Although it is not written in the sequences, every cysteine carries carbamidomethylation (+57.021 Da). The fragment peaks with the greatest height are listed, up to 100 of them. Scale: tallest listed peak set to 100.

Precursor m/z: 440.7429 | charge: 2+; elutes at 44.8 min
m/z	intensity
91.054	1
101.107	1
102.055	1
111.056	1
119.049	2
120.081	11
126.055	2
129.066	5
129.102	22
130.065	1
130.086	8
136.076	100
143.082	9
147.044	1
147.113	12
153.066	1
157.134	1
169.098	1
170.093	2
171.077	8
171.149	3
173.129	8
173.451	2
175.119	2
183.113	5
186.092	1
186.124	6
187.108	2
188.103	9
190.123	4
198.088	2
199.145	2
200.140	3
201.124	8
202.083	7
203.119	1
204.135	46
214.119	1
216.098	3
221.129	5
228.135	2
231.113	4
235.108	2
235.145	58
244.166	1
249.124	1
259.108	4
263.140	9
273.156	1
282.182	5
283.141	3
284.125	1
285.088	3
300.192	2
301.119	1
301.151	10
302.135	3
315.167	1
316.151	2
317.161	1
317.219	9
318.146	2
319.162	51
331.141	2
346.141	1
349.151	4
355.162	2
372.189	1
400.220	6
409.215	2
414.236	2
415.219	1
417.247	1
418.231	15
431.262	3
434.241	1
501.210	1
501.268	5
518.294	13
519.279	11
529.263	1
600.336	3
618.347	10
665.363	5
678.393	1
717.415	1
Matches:
#1 YVVTVN[+0.9840]GK 0.99
Theoretical neutral mass: 879.4702 Da
Precursor mass error: +1.2 ppm
Share of listed intensity explained: 72%
Cleavages seen: 7 of 7
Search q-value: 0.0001
From protein: Putative glutaconyl-CoA decarboxylase subunit gamma (HMPREF0397_0762, D5RC27)
Residues: 3-10
Species: Fusobacterium nucleatum
Peak annotations:
- imm(K), 101.107
- y1-H2O, 129.102
- y1-NH3, 130.086
- imm(Y), 136.076
- y1, 147.113
- internal VV-CO, 171.149
- internal VT-CO, 173.129
- internal VT-H2O, 183.113
- y2-H2O, 186.124
- y2-NH3, 187.108
- internal VV, 199.145
- internal VT, 201.124
- y2, 204.135
- a2, 235.145
- b2, 263.140
- internal VVT-H2O, 282.182
- internal VVT, 300.192
- y3-H2O, 301.151
- y3-NH3, 302.135
- internal TVN[+0.9840], 316.151
- y3, 319.162
- y4-H2O, 400.220
- internal VTVN[+0.9840], 415.219
- y4, 418.231
- y5-H2O, 501.268
- y5, 519.279
- y6-H2O, 600.336
- y6, 618.347
- y7, 717.415

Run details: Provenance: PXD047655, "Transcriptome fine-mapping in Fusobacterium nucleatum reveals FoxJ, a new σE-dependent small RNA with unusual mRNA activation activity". The sample material stems from Fusobacterium nucleatum subsp. nucleatum ATCC 23726. Sample conditions: strain: ATCC 23726; material: cells; genome: NZ_CP028109.1. Cleaved with trypsin. Instrument used: Orbitrap Fusion. Fragmentation used: HCD.